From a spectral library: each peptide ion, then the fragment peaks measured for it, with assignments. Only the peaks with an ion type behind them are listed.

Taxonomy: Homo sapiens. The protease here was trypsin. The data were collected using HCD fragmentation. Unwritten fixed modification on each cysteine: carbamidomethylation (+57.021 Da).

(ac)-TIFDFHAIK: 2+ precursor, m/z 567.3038
* '110.0712' '8.1' <H immonium>
* '116.0704' '26.8' <a1>
* '120.0805' '9.6' <F immonium>
* '129.1022' '3.3' <y1-H2O>
* '130.0860' '3.6' <y1-NH3>
* '147.1127' '7.7' <y1>
* '185.1281' '10.6' <internal AI>
* '209.1027' '2.1' <internal HA>
* '229.1544' '90.2' <a2>
* '239.1386' '7.4' <b2-H2O>
* '257.1493' '14.1' <b2>
* '260.1964' '3.0' <y2>
* '285.1338' '1.6' <internal FH>
* '322.1871' '1.8' <internal HAI>
* '331.2350' '5.7' <y3>
* '356.1714' '3.6' <internal FHA>
* '400.1641' '2.1' <internal DFH>
* '439.2300' '7.1' <y7²⁺>
* '468.2927' '7.4' <y4>
* '469.2549' '1.8' <internal FHAI>
* '471.1993' '7.8' <internal DFHA>
* '495.7764' '1.9' <y8²⁺>
* '519.2368' '6.0' <b4>
* '547.2304' '9.3' <internal FDFH>
* '558.2983' '1.6' <precursor-H2O²⁺>
* '615.3593' '15.9' <y5>
* '730.3873' '18.6' <y6>
* '859.4507' '2.4' <y7-H2O>
* '874.4159' '1.4' <b7>
* '877.4548' '100.0' <y7>
* '990.5425' '6.0' <y8>
Assignment confidence: firm, 99%

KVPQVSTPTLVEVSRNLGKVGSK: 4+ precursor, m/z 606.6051
* '102.0553' '7.6' <E immonium>
* '129.1023' '100.0' <y1-H2O>
* '130.0862' '5.8' <y1-NH3>
* '147.1127' '12.1' <y1>
* '228.1706' '6.5' <b2>
* '234.1443' '5.7' <y2>
* '291.1659' '20.2' <y3>
* '325.1868' '27.0' <internal VPQ>
* '390.2342' '14.0' <y4>
* '412.2192' '6.9' <internal PQVS>
* '453.2821' '11.3' <b4>
* '513.2642' '6.9' <internal PQVST>
* '523.3091' '5.6' <y10²⁺>
* '552.3505' '6.4' <b5>
* '561.9963' '6.9' <y16³⁺>
* '572.8436' '12.9' <y11²⁺>
* '575.3529' '5.7' <y6>
* '628.3613' '6.7' <y12-H2O²⁺>
* '637.3641' '35.5' <y12²⁺>
* '686.8979' '40.3' <y13²⁺>
* '740.4303' '9.2' <b7>
* '743.4398' '21.6' <y14²⁺>
* '793.9641' '18.5' <y15²⁺>
* '833.4880' '6.3' <y16-H2O²⁺>
* '842.4896' '23.5' <y16²⁺>
* '920.5184' '7.2' <b9-H2O>
* '938.5304' '5.9' <b9>
Assignment confidence: firm, 99%

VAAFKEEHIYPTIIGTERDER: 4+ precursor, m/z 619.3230
* '102.0552' '5.6' <E immonium>
* '110.0714' '19.0' <H immonium>
* '120.0807' '25.7' <F immonium>
* '136.0755' '36.6' <Y immonium>
* '143.1178' '47.6' <a2>
* '171.1125' '54.2' <b2>
* '175.1188' '26.5' <y1>
* '242.1494' '13.7' <b3>
* '276.1698' '7.1' <internal FK>
* '304.1611' '100.0' <y2>
* '429.5618' '9.6' <y11³⁺>
* '456.7312' '27.8' <b8²⁺>
* '513.2704' '7.7' <b9²⁺>
* '594.5546' '8.9' <y20⁴⁺>
* '594.8057' '14.8' <b10²⁺>
* '635.3248' '5.9' <y11-NH3²⁺>
* '643.8381' '72.2' <y11²⁺>
* '696.0214' '11.9' <y17³⁺>
* '725.3695' '47.2' <y12²⁺>
* '745.0461' '12.3' <y18³⁺>
* '768.7256' '20.2' <y19³⁺>
* '781.9125' '16.5' <y13²⁺>
* '792.4070' '14.1' <y20³⁺>
* '845.3757' '5.5' <y7-NH3>
* '850.4390' '10.4' <y14²⁺>
* '912.4543' '16.1' <b8>
* '914.9612' '5.6' <y15²⁺>
* '915.4618' '7.0' <y15²⁺ isotope>
* '979.4916' '8.1' <y16²⁺>
Assignment confidence: firm, 99%